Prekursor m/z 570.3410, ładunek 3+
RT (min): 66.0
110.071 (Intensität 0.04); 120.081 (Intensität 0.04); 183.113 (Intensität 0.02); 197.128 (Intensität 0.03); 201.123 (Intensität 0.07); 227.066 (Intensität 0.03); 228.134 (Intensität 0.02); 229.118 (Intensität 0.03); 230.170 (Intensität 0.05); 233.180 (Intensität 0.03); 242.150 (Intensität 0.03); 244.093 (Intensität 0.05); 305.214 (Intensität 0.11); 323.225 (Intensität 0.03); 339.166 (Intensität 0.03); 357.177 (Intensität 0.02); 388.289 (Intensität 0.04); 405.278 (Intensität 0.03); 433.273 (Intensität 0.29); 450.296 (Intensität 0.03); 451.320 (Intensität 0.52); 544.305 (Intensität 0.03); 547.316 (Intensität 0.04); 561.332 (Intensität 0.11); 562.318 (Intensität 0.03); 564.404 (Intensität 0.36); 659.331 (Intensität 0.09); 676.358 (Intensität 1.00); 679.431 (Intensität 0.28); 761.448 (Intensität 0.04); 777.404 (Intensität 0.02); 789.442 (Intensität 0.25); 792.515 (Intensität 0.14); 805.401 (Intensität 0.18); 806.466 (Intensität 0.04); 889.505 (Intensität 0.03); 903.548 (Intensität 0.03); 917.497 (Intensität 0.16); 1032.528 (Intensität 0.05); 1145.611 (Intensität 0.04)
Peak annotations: {"451.320": "y1", "564.404": "y2", "679.431": "y3", "792.515": "y4", "433.273": "b1", "561.332": "b2", "676.358": "b3", "789.442": "b4", "917.497": "b5", "1145.611": "b7", "903.548": "y5-NH3", "544.305": "b2-NH3", "659.331": "b3-NH3", "405.278": "a1", "761.448": "a4", "889.505": "a5", "201.123": "internal DL-CO", "229.118": "internal DL", "242.150": "internal LQ", "244.093": "internal QD", "357.177": "internal QDL", "305.214": "intact tag"}
Rank 1: (+304.21)-QQDLQLDLK(+304.21), probability 99%
Formula: C63[13C]14H131N15[15N]4O23 | Calculated mass: 1708.0016 Da | Matched intensity: 83% | Bond coverage: 8 of 8 | Neutral mass: 1708.001 Da | Stretches of unproven order: none

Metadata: In terms of species, the sample is from Rattus norvegicus. Enzyme: trypsin. Instrument | Q Exactive HF.